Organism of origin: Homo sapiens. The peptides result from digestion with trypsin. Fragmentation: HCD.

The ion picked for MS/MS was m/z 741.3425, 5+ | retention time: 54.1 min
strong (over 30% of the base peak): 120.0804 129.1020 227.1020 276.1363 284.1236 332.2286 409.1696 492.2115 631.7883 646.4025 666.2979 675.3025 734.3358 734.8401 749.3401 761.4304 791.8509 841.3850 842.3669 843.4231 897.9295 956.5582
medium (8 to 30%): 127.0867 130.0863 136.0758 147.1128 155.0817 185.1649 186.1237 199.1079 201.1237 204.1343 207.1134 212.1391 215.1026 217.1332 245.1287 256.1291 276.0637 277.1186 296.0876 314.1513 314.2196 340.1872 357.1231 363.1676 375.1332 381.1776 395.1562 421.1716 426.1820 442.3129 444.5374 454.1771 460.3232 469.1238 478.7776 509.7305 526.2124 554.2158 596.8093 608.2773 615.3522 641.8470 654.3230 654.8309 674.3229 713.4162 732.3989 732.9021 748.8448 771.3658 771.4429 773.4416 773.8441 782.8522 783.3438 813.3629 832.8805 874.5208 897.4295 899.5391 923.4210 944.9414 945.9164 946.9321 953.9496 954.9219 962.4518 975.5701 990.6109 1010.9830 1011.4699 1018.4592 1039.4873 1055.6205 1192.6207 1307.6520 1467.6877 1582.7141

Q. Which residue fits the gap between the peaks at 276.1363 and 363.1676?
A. The step is 87.0313; serine (S) has residue mass 87.0320 and matches it.

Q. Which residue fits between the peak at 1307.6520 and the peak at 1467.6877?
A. Difference 160.0357, in line with cysteine (C) with carbamidomethylation (residue mass 160.0306).

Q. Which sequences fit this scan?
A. M(ox)KSEPDKADPFSFEGPEIVDC(cam)DGC(cam)TIDWKKGK
Confidence: 0.99

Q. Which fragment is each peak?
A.
147.1128,y1
204.1343,y2
332.2286,y3
460.3232,y4
646.4025,y5
761.4304,y6
874.5208,y7
975.5701,y8
1192.6207,y10
596.8093,y10²⁺
1307.6520,y11
654.3230,y11²⁺
1467.6877,y12
734.3358,y12²⁺
1582.7141,y13
791.8509,y13²⁺
841.3850,y14²⁺
897.9295,y15²⁺
962.4518,y16²⁺
1010.9830,y17²⁺
674.3229,y17³⁺
1039.4873,y18²⁺
276.1363,b2
363.1676,b3
492.2115,b4
1018.4592,b9
509.7305,b9²⁺
631.7883,b11²⁺
675.3025,b12²⁺
748.8448,b13²⁺
813.3629,b14²⁺
954.9219,b17²⁺
1011.4699,b18²⁺
129.1020,y1-H2O
130.0863,y1-NH3
186.1237,y2-H2O
314.2196,y3-H2O
442.3129,y4-H2O
782.8522,y13-H2O²⁺
783.3438,y13-NH3²⁺
953.9496,y16-NH3²⁺
212.1391,b2-CH4SO
666.2979,b12-H2O²⁺
832.8805,b15-H2O²⁺
945.9164,b17-H2O²⁺
127.0867,internal-GP-CO
155.0817,internal-GP
199.1079,internal-EP-CO
215.1026,internal-VD
217.1332,internal-PF-CO
227.1020,internal-EP
245.1287,internal-PF
276.0637,internal-DC(cam)
277.1186,internal-FE
284.1236,internal-ADP
340.1872,internal-PEI
375.1332,internal-VDC(cam)
421.1716,internal-SFEG
120.0804,Imm-F
654.8309,y11²⁺ M+1
734.8401,y12²⁺ M+1
749.3401,b13²⁺ M+1

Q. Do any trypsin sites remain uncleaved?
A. Number missed: 4, directly after K2, K7, K29 and K30.

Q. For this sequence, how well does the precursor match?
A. Compared with the calculated m/z (741.3410), the error amounts to +2.0 ppm.